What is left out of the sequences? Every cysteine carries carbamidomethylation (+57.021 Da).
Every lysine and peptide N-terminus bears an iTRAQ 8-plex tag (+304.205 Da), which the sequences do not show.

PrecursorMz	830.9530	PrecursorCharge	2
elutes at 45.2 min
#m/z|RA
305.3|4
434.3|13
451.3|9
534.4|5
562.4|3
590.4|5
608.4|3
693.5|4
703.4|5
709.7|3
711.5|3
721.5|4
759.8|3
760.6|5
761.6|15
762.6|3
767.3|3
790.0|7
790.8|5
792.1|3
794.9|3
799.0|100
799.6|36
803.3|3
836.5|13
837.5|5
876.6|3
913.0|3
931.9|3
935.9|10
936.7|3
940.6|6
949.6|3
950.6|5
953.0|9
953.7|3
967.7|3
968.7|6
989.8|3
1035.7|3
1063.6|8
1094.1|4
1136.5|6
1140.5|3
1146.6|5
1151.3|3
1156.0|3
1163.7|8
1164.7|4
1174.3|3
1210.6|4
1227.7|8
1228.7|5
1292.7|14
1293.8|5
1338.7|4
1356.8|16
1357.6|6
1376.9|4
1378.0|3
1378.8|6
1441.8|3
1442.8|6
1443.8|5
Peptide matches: {"ESSIDNLM[Oxidation]K": 0.99}
Modifications: oxidation on M8 | Chemical formula: C56[13C]14H121N17[15N]2O24S | Monoisotopic mass: 1659.8963 Da | Bonds covered: 7 of 8 | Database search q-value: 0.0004 | Protein: Protein S100-A5 (S100a5, P63083) | Measured neutral mass: 1659.891 Da | Residues whose order the peaks leave open: none
Explained peaks: 434.3 = b1+ | 451.3 = y1+ | 590.4 = b3-H2O+ | 608.4 = b3+ | 703.4 = b4-H2O+ | 711.5 = y3+ | 721.5 = b4+ | 836.5 = b5+ | 837.5 = b5+ isotope | 940.6 = y5+ | 950.6 = b6+ | 1063.6 = b7+ | 1210.6 = b8+ | 1227.7 = y8+ | 1228.7 = y8+ isotope

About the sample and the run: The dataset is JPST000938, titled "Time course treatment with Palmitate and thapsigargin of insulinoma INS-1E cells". Derived from Rattus rattus. Experimental condition: material: INS-1E insulinoma cells; strain: INS-1E. The proteins had been digested by trypsin. Mass spectrometer LTQ Orbitrap Velos, fragmentation CID. Fragment tolerance: 0.5 m/z.